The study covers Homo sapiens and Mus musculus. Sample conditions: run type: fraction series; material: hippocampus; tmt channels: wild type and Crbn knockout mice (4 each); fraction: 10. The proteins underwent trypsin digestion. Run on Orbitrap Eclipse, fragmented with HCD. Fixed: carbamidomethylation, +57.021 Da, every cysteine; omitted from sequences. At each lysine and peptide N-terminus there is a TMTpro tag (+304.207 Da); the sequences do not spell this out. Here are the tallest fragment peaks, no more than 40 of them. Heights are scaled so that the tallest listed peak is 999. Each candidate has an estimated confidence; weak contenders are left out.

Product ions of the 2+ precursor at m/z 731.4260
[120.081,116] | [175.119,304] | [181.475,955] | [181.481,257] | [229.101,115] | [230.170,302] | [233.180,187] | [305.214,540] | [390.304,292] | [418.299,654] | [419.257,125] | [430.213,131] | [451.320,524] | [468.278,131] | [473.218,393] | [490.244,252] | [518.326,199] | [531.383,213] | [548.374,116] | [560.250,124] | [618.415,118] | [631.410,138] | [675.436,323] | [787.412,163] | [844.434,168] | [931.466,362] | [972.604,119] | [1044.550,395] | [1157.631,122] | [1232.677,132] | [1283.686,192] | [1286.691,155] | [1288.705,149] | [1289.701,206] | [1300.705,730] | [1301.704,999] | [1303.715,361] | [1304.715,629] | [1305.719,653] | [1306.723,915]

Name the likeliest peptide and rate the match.
LISGPLSPMSR
Match confidence: 99%

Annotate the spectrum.
175.119	y1+
305.214	intact tag
390.304	a1+
418.299	b1+
473.218	y4-NH3+
490.244	y4+
531.383	b2+
560.250	y5-NH3+
618.415	b3+
675.436	b4+
787.412	y7+
844.434	y8+
931.466	y9+
972.604	b7+
1044.550	y10+

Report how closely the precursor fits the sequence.
m/z (calc) = 731.4246; error = +2.0 ppm.